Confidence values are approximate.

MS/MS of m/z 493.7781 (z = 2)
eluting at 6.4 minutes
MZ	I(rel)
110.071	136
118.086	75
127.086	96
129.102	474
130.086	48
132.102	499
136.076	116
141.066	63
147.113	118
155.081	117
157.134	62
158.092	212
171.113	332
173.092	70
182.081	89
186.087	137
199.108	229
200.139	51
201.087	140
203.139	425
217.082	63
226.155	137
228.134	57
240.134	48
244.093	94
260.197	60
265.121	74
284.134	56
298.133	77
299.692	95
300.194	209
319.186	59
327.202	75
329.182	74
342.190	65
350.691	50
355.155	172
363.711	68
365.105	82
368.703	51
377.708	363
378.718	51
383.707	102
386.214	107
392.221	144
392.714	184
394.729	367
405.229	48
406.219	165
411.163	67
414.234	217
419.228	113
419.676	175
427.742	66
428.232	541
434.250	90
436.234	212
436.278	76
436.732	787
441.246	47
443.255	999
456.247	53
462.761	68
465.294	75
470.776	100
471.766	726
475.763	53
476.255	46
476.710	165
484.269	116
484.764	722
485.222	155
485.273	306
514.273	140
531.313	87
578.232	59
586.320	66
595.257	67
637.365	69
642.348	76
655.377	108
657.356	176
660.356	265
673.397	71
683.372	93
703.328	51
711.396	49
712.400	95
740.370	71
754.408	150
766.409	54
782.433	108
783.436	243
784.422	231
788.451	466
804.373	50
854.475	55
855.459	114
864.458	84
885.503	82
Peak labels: 132.102 is y1; 203.139 is y2; 531.313 is y5; 660.356 is y6; 788.451 is y7; 394.729 is y7 2+; 885.503 is y8; 443.255 is y8 2+; 199.108 is b2; 327.202 is b3; 456.247 is b4; 655.377 is b6; 784.422 is b7; 392.714 is b7 2+; 855.459 is b8; 428.232 is b8 2+; 642.348 is y6-H2O; 386.214 is y7-NH3 2+; 434.250 is y8-H2O 2+; 637.365 is b6-H2O; 319.186 is b6-H2O 2+; 766.409 is b7-H2O; 383.707 is b7-H2O 2+; 419.228 is b8-H2O 2+; 171.113 is a2; 329.182 is int(EKA); 683.372 is int(PKEKAE)
Likeliest peptide: TPKEKAEAL
Probability correct: 99%
Calculated monoisotopic mass: 985.5444 Da
Error: -2.8 ppm
Intensity explained: 37%
Bonds covered: 7 of 8
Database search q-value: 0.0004
Protein match: Proliferation marker protein Ki-67 (MKI67, P46013)
Taxon: Homo sapiens
Precursor neutral mass: 985.542 Da
Stretches of unproven order: K5-A6

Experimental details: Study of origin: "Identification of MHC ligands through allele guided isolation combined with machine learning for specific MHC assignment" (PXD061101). Sampled organism(s): Homo sapiens. The study tests how the acetonitrile concentration used to elute MHC class I ligands from C18 cartridges changes which ligands are recovered, including modified peptides and allele-specific ligands. Immunoprecipitated MHC eluates from one cell line lysate were split and eluted with 5%, 20%, 35%, 50% acetonitrile or a sequential mix. The data also support a new MHC class I ligand prediction algorithm. The sample: strain: LP-1; material: cell line MHC class I immunopeptides; extract: 20% acetonitrile C18 elution. The samples were not digested with a protease. Fragmentation: HCD; instrument: Q Exactive.